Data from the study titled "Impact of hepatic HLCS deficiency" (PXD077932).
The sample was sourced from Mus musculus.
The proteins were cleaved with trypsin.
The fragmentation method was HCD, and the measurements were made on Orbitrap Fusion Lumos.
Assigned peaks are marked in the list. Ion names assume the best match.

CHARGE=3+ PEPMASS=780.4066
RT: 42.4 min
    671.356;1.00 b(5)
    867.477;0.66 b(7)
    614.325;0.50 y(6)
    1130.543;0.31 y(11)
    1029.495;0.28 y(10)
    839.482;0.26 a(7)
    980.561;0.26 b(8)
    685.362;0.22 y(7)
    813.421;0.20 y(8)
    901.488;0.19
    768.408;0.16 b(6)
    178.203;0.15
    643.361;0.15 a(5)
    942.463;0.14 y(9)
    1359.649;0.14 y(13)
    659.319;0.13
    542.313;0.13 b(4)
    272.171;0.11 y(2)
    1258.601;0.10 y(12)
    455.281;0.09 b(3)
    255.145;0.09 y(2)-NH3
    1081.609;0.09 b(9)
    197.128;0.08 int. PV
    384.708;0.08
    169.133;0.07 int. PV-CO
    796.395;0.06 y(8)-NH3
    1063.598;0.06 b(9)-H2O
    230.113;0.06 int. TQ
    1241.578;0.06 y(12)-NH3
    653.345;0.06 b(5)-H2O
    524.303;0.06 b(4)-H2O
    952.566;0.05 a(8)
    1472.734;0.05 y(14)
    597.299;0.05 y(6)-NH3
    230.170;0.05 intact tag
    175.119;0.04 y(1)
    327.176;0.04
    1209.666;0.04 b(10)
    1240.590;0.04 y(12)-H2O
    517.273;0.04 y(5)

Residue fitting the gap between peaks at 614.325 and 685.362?
Observed difference: 71.037. Matching residue: alanine (A). Residue mass: 71.037.

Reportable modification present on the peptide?
Yes. Modification entry: a TMT 6/10/11-plex tag on the N-terminus.

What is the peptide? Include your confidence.
[TMT6plex]-GPASEPVLTQTSEQAPSSAPR (prob. 99%)

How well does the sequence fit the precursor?
The calculated m/z is 780.4062, so the error is +0.5 ppm.

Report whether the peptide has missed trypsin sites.
Count: 0.

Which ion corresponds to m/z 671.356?
Identity of m/z 671.356: b(5) - the first 5 residues (GPASE), charge 1+.